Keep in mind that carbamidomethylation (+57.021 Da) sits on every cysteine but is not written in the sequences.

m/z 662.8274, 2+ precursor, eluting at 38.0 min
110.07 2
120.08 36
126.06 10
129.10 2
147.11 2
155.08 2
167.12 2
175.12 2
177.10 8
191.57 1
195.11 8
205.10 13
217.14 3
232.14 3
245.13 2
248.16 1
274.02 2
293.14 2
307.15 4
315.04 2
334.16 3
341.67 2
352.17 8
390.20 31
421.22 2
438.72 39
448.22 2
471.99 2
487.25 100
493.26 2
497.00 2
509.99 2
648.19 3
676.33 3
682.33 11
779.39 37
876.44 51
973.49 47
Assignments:
175.12,y1 +R
232.14,y2 +G
448.22,y4 +SE
682.33,y6 +PH
341.67,y6^2
779.39,y7 +P
390.20,y7^2
876.44,y8 +P
438.72,y8^2
973.49,y9 +P
487.25,y9^2
205.10,b2 +GF
352.17,b3 +F
334.16,b3-H2O
177.10,a2
167.12,internal PP-CO
195.11,internal PP
217.14,internal FP-CO
245.13,internal FP
110.07,Imm-H
120.08,Imm-F
Assignment: GFFPPPPHSEGR (99%)
Mass error: +3.2 ppm | Bond coverage: 8 of 11 | Organism: Homo sapiens | Precursor neutral mass: 1323.640 Da

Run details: Taxonomy: Homo sapiens. The technique used to fragment the peptides was HCD.